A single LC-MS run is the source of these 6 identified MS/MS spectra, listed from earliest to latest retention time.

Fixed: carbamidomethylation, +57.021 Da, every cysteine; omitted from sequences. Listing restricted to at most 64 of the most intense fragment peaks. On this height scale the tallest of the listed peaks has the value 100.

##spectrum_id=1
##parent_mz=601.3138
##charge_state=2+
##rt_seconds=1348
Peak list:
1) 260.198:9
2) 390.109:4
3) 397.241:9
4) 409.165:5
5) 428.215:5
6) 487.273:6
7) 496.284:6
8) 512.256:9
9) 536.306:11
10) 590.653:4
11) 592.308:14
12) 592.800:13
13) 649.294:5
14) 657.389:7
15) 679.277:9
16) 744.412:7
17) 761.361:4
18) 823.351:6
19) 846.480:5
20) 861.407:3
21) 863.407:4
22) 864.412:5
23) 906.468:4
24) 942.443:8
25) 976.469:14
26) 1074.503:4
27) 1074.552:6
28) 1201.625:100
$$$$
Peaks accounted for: 260.198 [y2] | 649.294 [y5] | 863.407 [y7] | 976.469 [y8] | 942.443 [b8] | 536.306 [b5-NH3] | 592.308 [parent-H2O^2] | 592.800 [parent-NH3^2] | 1201.625 [parent] | 390.109 [internal NCD]
Interpretation: KPIDVNCDLK
Est. probability: 0.90
Intensity explained: 63%
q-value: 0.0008
Measured neutral mass: 1200.613 Da

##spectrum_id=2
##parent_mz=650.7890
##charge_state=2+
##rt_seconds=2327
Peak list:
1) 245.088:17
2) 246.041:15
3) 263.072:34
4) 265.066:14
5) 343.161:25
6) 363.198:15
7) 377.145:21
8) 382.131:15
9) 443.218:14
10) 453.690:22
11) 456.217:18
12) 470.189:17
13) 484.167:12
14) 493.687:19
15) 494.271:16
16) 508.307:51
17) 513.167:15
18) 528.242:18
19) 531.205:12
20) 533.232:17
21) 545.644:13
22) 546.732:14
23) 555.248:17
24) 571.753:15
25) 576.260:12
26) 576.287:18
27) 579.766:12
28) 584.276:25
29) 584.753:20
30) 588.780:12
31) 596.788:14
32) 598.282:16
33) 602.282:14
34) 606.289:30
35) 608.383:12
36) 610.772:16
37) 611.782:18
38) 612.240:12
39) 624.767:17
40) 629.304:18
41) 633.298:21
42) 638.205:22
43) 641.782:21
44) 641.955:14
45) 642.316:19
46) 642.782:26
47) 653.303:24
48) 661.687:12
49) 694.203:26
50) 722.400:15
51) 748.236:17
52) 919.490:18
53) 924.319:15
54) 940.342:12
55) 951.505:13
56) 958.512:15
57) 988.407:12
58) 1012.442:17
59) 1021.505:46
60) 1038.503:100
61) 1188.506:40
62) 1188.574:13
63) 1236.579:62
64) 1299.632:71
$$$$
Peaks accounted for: 508.307 [y4] | 722.400 [y6] | 1038.503 [y9] | 263.072 [b2] | 694.203 [b6] | 940.342 [b8] | 584.276 [y10-H2O^2] | 584.753 [y10-NH3^2] | 641.782 [parent-H2O^2]
Interpretation: DM(ox)SNDDVFITK
Est. probability: 0.99
Intensity explained: 22%
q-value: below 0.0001
Measured neutral mass: 1299.563 Da

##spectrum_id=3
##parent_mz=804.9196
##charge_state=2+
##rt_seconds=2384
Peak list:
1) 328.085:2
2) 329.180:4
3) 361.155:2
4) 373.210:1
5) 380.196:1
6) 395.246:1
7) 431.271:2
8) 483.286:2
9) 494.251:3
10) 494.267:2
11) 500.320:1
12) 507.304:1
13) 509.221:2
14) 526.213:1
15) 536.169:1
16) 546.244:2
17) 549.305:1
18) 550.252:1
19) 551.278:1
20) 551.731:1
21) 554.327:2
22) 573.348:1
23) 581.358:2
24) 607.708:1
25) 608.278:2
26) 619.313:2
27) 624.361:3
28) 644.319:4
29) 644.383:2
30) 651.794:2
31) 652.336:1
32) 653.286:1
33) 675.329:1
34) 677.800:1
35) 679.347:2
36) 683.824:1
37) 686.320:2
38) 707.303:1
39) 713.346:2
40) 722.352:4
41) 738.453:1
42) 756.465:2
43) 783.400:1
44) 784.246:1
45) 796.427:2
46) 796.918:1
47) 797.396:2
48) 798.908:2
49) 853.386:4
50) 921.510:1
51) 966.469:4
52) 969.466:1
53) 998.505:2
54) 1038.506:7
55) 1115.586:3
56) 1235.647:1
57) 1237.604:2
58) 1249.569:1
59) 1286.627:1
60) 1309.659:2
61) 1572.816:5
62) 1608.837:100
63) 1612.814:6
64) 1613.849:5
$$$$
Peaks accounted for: 494.267 [y4] | 722.352 [y6] | 853.386 [y7] | 966.469 [y8] | 1237.604 [y11] | 619.313 [y11^2] | 756.465 [b8] | 1115.586 [b11] | 554.327 [b6-H2O] | 738.453 [b8-H2O] | 1608.837 [parent]
Interpretation: AKTASLAIMNNPSYK
Est. probability: 0.90
Intensity explained: 55%
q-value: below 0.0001
Measured neutral mass: 1607.825 Da

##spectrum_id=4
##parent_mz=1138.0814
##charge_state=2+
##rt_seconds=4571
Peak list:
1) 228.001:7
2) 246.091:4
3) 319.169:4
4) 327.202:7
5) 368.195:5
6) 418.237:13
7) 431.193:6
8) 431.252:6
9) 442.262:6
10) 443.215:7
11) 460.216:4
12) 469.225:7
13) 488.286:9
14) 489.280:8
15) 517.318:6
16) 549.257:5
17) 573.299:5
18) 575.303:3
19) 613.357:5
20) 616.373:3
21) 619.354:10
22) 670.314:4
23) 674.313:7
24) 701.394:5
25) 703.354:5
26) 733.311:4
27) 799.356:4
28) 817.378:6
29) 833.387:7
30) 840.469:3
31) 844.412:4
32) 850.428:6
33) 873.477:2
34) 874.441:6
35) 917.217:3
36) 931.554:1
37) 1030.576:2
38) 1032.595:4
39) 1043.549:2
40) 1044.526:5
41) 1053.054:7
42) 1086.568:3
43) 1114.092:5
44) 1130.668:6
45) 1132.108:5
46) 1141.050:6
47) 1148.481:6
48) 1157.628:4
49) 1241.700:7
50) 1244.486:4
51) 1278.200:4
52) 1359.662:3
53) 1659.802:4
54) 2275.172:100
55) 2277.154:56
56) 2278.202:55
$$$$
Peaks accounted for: 319.169 [y3] | 418.237 [y4] | 517.318 [y5] | 616.373 [y6] | 1030.576 [y10] | 246.091 [b2] | 460.216 [b4] | 573.299 [b5] | 817.378 [b7] | 1659.802 [b16] | 670.314 [b6-H2O] | 799.356 [b7-H2O]
Interpretation: MNITLDESGGQVLSDVVVVGSR
Est. probability: 0.90
Intensity explained: 12%
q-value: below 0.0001
Measured neutral mass: 2274.148 Da

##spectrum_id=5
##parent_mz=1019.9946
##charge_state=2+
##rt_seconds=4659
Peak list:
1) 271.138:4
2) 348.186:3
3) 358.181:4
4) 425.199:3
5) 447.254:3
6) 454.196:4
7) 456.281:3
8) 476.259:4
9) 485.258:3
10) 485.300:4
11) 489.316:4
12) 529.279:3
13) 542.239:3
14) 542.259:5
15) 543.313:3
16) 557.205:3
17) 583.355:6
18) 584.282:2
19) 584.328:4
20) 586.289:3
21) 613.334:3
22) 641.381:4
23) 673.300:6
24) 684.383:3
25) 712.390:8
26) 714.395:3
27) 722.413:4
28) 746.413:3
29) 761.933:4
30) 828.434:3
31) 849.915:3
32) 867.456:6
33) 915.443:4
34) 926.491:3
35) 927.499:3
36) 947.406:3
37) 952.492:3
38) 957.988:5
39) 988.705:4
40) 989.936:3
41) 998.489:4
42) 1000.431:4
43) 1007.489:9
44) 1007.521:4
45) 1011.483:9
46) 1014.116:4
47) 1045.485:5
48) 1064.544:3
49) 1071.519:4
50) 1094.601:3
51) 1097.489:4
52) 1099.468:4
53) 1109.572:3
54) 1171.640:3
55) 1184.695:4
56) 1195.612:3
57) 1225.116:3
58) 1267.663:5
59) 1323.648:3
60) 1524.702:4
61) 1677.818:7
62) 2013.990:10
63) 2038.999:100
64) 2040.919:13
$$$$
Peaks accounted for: 447.254 [y4] | 1097.489 [y9] | 583.355 [b5] | 712.390 [b6] | 1071.519 [b9] | 1011.483 [parent-NH3^2]
Interpretation: VQELLEMVEMDQFSNVK
Est. probability: 0.90
Intensity explained: 9%
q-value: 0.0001
Measured neutral mass: 2037.975 Da

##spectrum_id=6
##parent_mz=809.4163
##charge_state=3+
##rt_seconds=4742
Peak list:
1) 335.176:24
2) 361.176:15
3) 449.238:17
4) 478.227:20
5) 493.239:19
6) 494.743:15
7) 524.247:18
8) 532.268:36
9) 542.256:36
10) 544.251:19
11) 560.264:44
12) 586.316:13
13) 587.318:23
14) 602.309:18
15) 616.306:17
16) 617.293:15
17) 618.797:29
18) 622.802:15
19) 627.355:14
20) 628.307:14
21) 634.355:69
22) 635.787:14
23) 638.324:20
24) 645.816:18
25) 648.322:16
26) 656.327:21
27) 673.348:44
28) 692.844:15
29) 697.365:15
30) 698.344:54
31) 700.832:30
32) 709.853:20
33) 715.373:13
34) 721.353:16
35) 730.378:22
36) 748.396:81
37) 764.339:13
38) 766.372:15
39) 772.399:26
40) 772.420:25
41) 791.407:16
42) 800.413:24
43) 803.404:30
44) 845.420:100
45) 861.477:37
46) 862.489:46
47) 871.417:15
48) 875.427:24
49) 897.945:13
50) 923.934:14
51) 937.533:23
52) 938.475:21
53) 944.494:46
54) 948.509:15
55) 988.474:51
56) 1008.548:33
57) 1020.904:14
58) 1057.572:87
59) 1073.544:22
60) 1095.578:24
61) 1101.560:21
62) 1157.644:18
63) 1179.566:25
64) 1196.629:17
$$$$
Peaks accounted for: 634.355 [y5] | 748.396 [y6] | 861.477 [y7] | 1008.548 [y8] | 1095.578 [y9] | 1196.629 [y10] | 586.316 [b5] | 988.474 [b8] | 494.743 [b8^2] | 1101.560 [b9] | 709.853 [b12^2] | 700.832 [b12-H2O^2] | 803.404 [parent-H2O^3] | 449.238 [internal TSFL]
Interpretation: NKTELDTWIETSFLNPYNIK
Est. probability: 0.90
Intensity explained: 27%
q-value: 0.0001
Measured neutral mass: 2425.227 Da
Apparently also in the isolation window: ASSSQVLVFSYIGMK (2+), giving 335.176 [y3] | 560.264 [b6] | 673.348 [b7] | 772.420 [b8] | 845.420 [y7] | 944.494 [y8] | 1057.572 [y9]

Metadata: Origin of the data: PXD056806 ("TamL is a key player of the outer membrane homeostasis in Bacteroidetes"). Sample: Flavobacterium johnsoniae. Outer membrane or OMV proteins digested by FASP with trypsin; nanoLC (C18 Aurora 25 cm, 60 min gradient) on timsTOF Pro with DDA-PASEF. Recorded for this sample: medium: CYE medium. The protease used was trypsin. Instrument of acquisition: timsTOF Pro.